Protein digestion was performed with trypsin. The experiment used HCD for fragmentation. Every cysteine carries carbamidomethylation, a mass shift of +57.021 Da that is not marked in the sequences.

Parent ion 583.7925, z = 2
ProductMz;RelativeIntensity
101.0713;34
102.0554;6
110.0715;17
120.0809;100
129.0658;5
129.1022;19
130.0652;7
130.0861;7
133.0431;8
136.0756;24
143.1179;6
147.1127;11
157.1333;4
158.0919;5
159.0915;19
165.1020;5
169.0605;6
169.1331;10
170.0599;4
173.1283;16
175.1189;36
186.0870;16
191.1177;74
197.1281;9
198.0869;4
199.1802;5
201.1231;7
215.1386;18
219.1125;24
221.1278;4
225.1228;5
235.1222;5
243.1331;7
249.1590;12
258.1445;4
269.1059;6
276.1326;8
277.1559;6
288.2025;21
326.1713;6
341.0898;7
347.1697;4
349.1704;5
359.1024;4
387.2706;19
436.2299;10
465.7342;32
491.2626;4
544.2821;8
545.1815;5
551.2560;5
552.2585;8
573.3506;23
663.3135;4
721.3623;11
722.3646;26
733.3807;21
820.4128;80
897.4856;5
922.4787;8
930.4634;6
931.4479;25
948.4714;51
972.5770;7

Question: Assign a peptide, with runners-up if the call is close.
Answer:
1. AFQSCWVLR	confident, 99%

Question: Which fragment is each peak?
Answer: imm Q = 101.0713, imm F = 120.0809, imm C(cam) = 133.0431, y1-NH3 = 158.0919, imm W = 159.0915, y1 = 175.1189, a2 = 191.1177, b2 = 219.1125, internal-FQ = 276.1326, y2 = 288.2025, b3 = 347.1697, y3 = 387.2706, y7-H2O^2 = 465.7342, y4 = 573.3506, y5 = 733.3807, y6 = 820.4128, y7-H2O = 930.4634, y7-NH3 = 931.4479, y7 = 948.4714

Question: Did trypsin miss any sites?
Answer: Count: 0.

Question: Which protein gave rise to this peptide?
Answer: Actin-like protein 9 (ACTL9, Q8TC94), residues 392 to 400.

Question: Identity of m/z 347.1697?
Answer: m/z 347.1697 is due to b3, that is, the first 3 residues (AFQ), charge 1+.